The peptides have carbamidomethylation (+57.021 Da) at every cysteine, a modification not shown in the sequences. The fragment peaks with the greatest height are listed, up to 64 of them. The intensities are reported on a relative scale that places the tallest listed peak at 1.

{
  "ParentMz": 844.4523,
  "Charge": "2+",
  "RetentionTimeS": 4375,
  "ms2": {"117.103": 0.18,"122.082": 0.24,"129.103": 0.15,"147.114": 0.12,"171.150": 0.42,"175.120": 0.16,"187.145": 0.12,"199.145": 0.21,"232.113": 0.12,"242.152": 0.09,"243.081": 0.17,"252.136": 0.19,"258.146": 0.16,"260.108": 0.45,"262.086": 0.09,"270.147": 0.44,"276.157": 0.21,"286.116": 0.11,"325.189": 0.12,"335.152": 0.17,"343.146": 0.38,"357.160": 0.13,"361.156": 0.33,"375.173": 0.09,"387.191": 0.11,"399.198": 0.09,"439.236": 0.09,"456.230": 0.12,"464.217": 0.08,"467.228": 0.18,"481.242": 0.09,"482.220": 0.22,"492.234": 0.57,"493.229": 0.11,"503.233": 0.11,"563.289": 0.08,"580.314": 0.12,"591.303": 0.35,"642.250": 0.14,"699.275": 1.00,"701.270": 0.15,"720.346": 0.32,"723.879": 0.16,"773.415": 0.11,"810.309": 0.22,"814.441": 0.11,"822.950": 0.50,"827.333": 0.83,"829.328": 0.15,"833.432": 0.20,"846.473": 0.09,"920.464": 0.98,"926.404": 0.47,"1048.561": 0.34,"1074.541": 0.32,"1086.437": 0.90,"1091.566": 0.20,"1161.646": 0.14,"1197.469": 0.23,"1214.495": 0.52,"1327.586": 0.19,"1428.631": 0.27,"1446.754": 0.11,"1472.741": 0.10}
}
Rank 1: not identified
Precursor neutral mass: 1686.890 Da

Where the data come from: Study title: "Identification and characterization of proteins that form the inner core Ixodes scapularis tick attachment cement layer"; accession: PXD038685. The study covers Ixodes scapularis and Oryctolagus cuniculus. Proteolysis: trypsin. Data were collected on Q Exactive HF.